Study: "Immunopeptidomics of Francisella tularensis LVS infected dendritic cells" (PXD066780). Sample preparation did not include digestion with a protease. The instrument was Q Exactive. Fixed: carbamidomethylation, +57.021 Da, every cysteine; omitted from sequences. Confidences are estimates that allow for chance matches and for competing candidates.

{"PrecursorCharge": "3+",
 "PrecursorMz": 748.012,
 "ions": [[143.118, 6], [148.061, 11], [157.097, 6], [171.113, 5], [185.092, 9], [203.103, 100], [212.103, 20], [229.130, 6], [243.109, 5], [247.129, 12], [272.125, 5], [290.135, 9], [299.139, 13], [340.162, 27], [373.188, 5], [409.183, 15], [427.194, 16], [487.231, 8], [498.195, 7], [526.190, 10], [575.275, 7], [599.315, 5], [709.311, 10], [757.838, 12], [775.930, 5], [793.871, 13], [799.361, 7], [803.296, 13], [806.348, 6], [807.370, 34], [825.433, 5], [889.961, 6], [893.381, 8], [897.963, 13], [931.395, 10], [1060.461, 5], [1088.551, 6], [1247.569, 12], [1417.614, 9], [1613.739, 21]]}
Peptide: TDDGHGGYKPFQNPVPNQSPS
Match confidence: fairly high, 90%
Lower-ranked matches: n/a
Chemical formula: C97H140N28O34
Matched intensity: 66%
Bonds covered: 8 of 20
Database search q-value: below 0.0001
From protein: Interleukin-4 receptor subunit alpha (Il4r, P16382)
Residues: 624-644
Observed mass: 2241.014 Da
Order taken from the database: T1-H5, G6-Y8, P10-N13, P16-Q18, P20-S21
Assignments: 203.103 -> y2 +PS; 290.135 -> y3 +S; 526.190 -> b5; 803.296 -> b8 +GGY; 931.395 -> b9 +K; 1417.614 -> b13; 709.311 -> b13++; 757.838 -> b14++ +P; 1613.739 -> b15 +V; 807.370 -> b15++; 185.092 -> y2-H2O; 272.125 -> y3-H2O; 498.195 -> a5; 212.103 -> int(NP); 243.109 -> int(QN); 340.162 -> int(QNP); 373.188 -> int(PFQ); 427.194 -> int(PNQS); 487.231 -> int(PFQN)